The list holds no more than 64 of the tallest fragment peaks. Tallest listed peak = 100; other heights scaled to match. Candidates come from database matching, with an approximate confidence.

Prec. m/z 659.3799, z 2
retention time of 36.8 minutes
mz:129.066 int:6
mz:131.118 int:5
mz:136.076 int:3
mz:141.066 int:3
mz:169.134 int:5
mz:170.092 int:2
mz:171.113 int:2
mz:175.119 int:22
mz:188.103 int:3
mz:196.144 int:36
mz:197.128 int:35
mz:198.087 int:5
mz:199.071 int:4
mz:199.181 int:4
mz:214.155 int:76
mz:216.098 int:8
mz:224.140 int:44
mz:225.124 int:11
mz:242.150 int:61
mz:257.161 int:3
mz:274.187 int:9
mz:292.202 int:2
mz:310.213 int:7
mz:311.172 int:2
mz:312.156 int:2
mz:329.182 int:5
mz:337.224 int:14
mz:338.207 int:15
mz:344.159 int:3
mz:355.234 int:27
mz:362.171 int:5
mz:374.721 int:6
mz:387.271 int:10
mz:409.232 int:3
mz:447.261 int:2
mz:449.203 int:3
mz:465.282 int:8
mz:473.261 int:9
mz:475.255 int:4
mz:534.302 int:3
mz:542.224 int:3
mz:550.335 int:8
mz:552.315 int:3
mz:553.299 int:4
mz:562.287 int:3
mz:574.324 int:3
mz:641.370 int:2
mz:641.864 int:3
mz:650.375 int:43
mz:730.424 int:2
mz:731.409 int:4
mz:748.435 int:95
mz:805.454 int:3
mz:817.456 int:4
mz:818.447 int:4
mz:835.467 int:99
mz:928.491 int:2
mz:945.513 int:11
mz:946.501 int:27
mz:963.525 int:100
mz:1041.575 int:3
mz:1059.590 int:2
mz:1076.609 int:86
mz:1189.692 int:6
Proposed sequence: QLIQSPTYIVR (0.99)
Modifications: none
Molecular formula: C60H100N16O17
Theoretical neutral mass: 1316.7452 Da
Explained intensity: 86%
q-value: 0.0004
Neutral mass: 1316.745 Da
Fragment ions: 136.08 (Y immonium) | 175.12 (y1) | 188.10 (int(QS-CO)) | 198.09 (int(QS-H2O)) | 214.16 (a2) | 216.10 (int(QS)) | 224.14 (b2-H2O) | 225.12 (b2-NH3) | 242.15 (b2) | 257.16 (y2-NH3) | 274.19 (y2) | 311.17 (int(IQS-H2O)) | 329.18 (int(IQS)) | 337.22 (b3-H2O) | 338.21 (b3-NH3) | 344.16 (int(PTY-H2O)) | 355.23 (b3) | 362.17 (int(PTY)) | 374.72 (y6++) | 387.27 (y3) | 409.23 (y7-H2O++) | 449.20 (int(SPTY)) | 465.28 (b4-H2O) | 473.26 (y8-H2O++) | 475.26 (int(PTYI)) | 550.34 (y4) | 552.32 (b5-H2O) | 553.30 (b5-NH3) | 574.32 (int(PTYIV)) | 650.38 (parent-H2O++) | 730.42 (y6-H2O) | 731.41 (y6-NH3) | 748.44 (y6) | 817.46 (y7-H2O) | 818.45 (y7-NH3) | 835.47 (y7) | 945.51 (y8-H2O) | 946.50 (y8-NH3) | 963.53 (y8) | 1059.59 (y9-NH3) | 1076.61 (y9) | 1189.69 (y10)

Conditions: Protease: trypsin. MS/MS on Orbitrap Fusion, fragmentation by HCD.